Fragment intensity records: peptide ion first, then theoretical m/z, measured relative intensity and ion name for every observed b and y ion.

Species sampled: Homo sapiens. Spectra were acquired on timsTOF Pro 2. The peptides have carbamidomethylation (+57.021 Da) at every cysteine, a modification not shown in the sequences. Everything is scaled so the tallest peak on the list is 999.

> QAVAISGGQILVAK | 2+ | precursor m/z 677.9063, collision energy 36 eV
{299.171, 999}(b3) {370.208, 318}(b4)
{430.302, 600}(y4) {483.293, 593}(b5)
{543.386, 368}(y5) {627.346, 523}(b7)
{728.466, 666}(y7) {785.488, 867}(y8)
{812.426, 267}(b9) {872.520, 976}(y9)
{985.604, 228}(y10) {1038.594, 449}(b11)
{1056.641, 492}(y11) {1155.710, 596}(y12)

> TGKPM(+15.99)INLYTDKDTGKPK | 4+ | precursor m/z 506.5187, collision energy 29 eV
{244.166, 514}(y2) {379.697, 829}(b7²⁺)
{384.224, 778}(b4) {495.267, 693}(y9²⁺)
{530.330, 551}(y5) {531.260, 485}(b5)
{568.294, 740}(b10²⁺) {633.340, 669}(y11²⁺)
{644.344, 618}(b6) {645.357, 429}(y6)
{690.362, 999}(y12²⁺) {747.369, 462}(b13²⁺)
{758.387, 400}(b7) {773.452, 358}(y7)
{826.403, 490}(b15²⁺) {868.948, 519}(y15²⁺)
{871.471, 396}(b8) {888.479, 613}(y8)
{1152.589, 250}(y10)

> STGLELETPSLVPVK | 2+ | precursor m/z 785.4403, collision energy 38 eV
{246.108, 653}(b3) {343.234, 942}(y3)
{359.193, 920}(b4) {442.302, 482}(y4)
{488.235, 999}(b5) {601.319, 670}(b6)
{642.419, 232}(y6) {730.362, 390}(b7)
{739.471, 609}(y7) {831.409, 749}(b8)
{840.519, 473}(y8) {969.562, 408}(y9)
{1082.646, 784}(y10) {1211.688, 486}(y11)
{1227.647, 320}(b12) {1381.794, 315}(y13)

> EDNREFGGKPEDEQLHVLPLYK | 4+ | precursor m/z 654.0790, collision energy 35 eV
{310.176, 247}(y2) {423.260, 822}(y3)
{435.266, 117}(y7²⁺) {453.191, 307}(b8²⁺)
{517.239, 678}(b9²⁺) {520.313, 250}(y4)
{565.765, 451}(b10²⁺) {620.358, 541}(y10²⁺)
{633.397, 338}(y5) {644.263, 328}(b5)
{687.800, 999}(b12²⁺) {732.465, 351}(y6)
{742.393, 488}(y12²⁺) {752.321, 317}(b13²⁺)
{790.920, 414}(y13²⁺) {791.332, 361}(b6)
{816.350, 217}(b14²⁺) {848.353, 448}(b7)
{869.524, 210}(y7) {872.892, 398}(b15²⁺)
{905.375, 331}(b8) {941.422, 418}(b16²⁺)
{982.608, 217}(y8) {990.956, 531}(b17²⁺)
{1033.470, 297}(b9)

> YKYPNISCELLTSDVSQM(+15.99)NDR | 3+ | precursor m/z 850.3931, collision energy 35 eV
{534.225, 802}(y9²⁺) {551.224, 453}(y4)
{641.291, 714}(y11²⁺) {666.325, 512}(b5)
{679.283, 596}(y5) {691.345, 472}(b11²⁺)
{741.869, 979}(b12²⁺) {766.315, 458}(y6)
{779.409, 778}(b6) {865.383, 994}(y7)
{935.948, 620}(b16²⁺) {980.410, 384}(y8)
{1026.471, 664}(b8) {1067.442, 999}(y9)
{1168.490, 492}(y10) {1188.030, 689}(b20²⁺)
{1268.598, 521}(b10) {1281.574, 271}(y11)

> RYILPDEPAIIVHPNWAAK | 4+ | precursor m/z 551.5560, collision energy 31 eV
{320.172, 334}(b2) {412.214, 403}(y7²⁺)
{433.256, 403}(b3) {475.266, 153}(y4)
{546.340, 312}(b4) {610.351, 338}(y11²⁺)
{658.877, 239}(y12²⁺) {686.362, 999}(y6)
{758.420, 323}(b6) {759.427, 431}(b13²⁺)
{823.421, 377}(y7) {829.438, 349}(y15²⁺)
{885.981, 198}(y16²⁺) {887.462, 325}(b7)
{922.489, 170}(y8) {1035.573, 497}(y9)

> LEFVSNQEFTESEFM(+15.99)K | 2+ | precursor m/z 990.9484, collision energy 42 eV
{489.271, 633}(b4) {657.291, 744}(y5)
{786.334, 999}(y6) {818.404, 542}(b7)
{887.382, 633}(y7) {947.447, 444}(b8)
{1034.450, 581}(y8) {1163.493, 555}(y9)

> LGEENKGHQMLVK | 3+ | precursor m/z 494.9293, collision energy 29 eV
{490.306, 447}(y4) {497.241, 443}(b9²⁺)
{527.795, 625}(y9²⁺) {562.761, 400}(b10²⁺)
{592.316, 469}(y10²⁺) {618.364, 439}(y5)
{619.303, 999}(b11²⁺) {656.838, 764}(y11²⁺)
{668.838, 704}(b12²⁺) {685.348, 513}(y12²⁺)
{755.423, 417}(y6) {812.445, 643}(y7)
{940.540, 582}(y8) {1124.515, 404}(b10)

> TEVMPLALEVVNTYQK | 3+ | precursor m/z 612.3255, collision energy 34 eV
{231.098, 747}(b2) {330.166, 717}(b3)
{438.235, 631}(y3) {461.206, 631}(b4)
{539.282, 646}(y4) {558.259, 999}(b5)
{653.325, 752}(y5) {671.343, 979}(b6)
{742.380, 252}(b7) {752.394, 686}(y6)
{753.405, 555}(y13²⁺) {851.462, 530}(y7)
{855.464, 449}(b8) {980.505, 293}(y8)
{984.507, 419}(b9) {1093.589, 490}(y9)
{1164.626, 696}(y10)

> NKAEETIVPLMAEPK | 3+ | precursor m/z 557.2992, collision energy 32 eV
{243.145, 418}(b2) {244.166, 355}(y2)
{314.182, 122}(b3) {373.208, 420}(y3)
{393.215, 423}(y7²⁺) {442.749, 462}(y8²⁺)
{443.225, 403}(b4) {443.237, 177}(b8²⁺)
{444.245, 348}(y4) {572.267, 387}(b5)
{575.286, 999}(y5) {614.336, 216}(y11²⁺)
{673.315, 576}(b6) {688.370, 243}(y6)
{762.392, 394}(b14²⁺) {778.424, 304}(y14²⁺)
{785.423, 831}(y7) {786.399, 812}(b7)
{884.491, 221}(y8) {885.468, 224}(b8)

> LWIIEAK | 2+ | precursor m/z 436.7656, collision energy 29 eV
{300.171, 312}(b2) {347.193, 636}(y3)
{413.255, 558}(b3) {460.277, 663}(y4)
{573.361, 355}(y5) {759.440, 999}(y6)

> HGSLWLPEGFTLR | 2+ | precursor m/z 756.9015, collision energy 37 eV
{282.120, 415}(b3) {395.204, 443}(b4)
{581.283, 689}(b5) {694.367, 433}(b6)
{819.436, 999}(y7) {932.520, 473}(y8)
{1118.599, 267}(y9) {1318.715, 409}(y11)
{1375.737, 237}(y12)

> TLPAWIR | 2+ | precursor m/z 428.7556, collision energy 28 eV
{215.139, 242}(b2) {288.203, 374}(y2)
{474.282, 200}(y3) {545.319, 948}(y4)
{642.372, 999}(y5)

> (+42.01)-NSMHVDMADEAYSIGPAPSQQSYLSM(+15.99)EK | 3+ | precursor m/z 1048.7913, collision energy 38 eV
{423.191, 708}(y3) {510.223, 640}(y4)
{623.307, 560}(y5) {657.306, 501}(y11²⁺)
{741.351, 755}(y13²⁺) {769.861, 999}(y14²⁺)
{786.370, 413}(y6) {826.403, 797}(y15²⁺)
{869.919, 687}(y16²⁺) {873.402, 582}(y7)
{1001.461, 565}(y8) {1313.604, 375}(y11)
{1384.641, 287}(y12) {1481.694, 287}(y13)